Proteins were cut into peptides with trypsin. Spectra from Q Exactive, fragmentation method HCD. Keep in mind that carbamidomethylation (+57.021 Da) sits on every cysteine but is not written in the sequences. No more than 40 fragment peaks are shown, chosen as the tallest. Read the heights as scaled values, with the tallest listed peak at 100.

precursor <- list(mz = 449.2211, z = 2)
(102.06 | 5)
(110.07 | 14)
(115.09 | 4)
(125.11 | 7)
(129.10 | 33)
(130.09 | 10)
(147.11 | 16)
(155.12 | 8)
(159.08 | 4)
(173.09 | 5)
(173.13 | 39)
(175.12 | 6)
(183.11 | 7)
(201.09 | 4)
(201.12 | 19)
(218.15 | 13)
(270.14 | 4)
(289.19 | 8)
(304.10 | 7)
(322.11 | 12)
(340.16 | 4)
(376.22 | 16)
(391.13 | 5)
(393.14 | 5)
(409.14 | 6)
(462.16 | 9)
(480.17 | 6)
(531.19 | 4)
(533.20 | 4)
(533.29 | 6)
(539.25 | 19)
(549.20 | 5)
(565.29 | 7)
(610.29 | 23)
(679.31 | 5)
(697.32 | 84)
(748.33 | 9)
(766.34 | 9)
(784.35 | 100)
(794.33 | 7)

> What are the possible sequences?
LSSAM(+31.99)SAAK
Assignment confidence: 90%
Also possible: none found

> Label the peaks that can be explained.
{"129.10": "y1-H2O", "130.09": "y1-NH3", "147.11": "y1", "159.08": "internal SA", "173.13": "a2", "183.11": "b2-H2O", "201.12": "b2", "218.15": "y2", "270.14": "b3-H2O", "289.19": "y3", "304.10": "internal SAM(+31.99)-H2O", "322.11": "internal SAM(+31.99)", "340.16": "y7-H2O++", "376.22": "y4", "393.14": "internal AM(+31.99)SA", "409.14": "internal SSAM(+31.99)", "539.25": "y5", "610.29": "y6", "679.31": "y7-H2O", "697.32": "y7", "766.34": "y8-H2O", "784.35": "y8"}

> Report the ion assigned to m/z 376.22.
For m/z 376.22, the assignment is y4: the last 4 residues (SAAK), charge 1+.

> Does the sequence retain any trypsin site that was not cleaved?
No, none.

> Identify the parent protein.
Malate dehydrogenase, cytoplasmic (MDH1, P40925), residues 240 to 248.

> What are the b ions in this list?
b2.